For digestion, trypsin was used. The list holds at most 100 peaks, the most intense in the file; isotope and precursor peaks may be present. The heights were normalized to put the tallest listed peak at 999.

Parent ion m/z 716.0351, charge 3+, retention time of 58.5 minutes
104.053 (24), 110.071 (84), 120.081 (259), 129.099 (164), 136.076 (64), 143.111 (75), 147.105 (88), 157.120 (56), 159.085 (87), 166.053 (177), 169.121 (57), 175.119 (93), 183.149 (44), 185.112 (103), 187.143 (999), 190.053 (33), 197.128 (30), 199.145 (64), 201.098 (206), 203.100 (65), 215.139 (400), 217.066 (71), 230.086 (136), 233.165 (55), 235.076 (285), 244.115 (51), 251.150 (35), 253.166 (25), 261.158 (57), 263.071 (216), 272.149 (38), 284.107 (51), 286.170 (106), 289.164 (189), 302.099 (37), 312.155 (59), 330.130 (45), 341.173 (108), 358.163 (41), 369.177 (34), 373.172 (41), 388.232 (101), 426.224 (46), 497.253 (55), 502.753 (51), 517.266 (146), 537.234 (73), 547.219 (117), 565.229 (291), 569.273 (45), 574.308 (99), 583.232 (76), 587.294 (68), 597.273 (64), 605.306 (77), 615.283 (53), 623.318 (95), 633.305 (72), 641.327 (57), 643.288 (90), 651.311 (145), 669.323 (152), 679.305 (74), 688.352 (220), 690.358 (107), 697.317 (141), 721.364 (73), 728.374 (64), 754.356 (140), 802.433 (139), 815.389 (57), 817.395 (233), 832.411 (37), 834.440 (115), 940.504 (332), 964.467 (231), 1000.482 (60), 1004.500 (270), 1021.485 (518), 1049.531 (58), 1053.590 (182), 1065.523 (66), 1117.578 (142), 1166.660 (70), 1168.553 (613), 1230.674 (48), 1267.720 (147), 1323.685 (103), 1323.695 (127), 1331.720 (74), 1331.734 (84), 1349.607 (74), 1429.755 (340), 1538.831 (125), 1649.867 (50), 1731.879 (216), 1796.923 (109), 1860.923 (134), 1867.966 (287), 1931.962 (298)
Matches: {"TLAEEGDVTLLHLTM(ox)LSMR": "55%", "TLAEEGDVTLLHLTMLSM(ox)R": "45%"}
Measured neutral mass: 2145.083 Da
Fragment matches, assuming the first: 104.053 Imm-M, 110.071 Imm-H, 175.119 y1, 187.143 a2, 197.128 b2-H2O, 215.139 b2, 302.099 EGD internal, 330.130 AEE internal, 373.172 GDVT internal, 502.753 y8 2+, 690.358 y6-CH4SO, 754.356 y6, 815.389 b8, 940.504 y8-CH4SO, 1004.500 y8, 1053.590 y9-CH4SO, 1117.578 y9, 1230.674 y10, 1267.720 y11-CH4SO, 1331.720 y11, 1538.831 y14-CH4SO, 1731.879 y15, 1796.923 y16-CH4SO, 1860.923 y16, 1867.966 y17-CH4SO, 1931.962 y17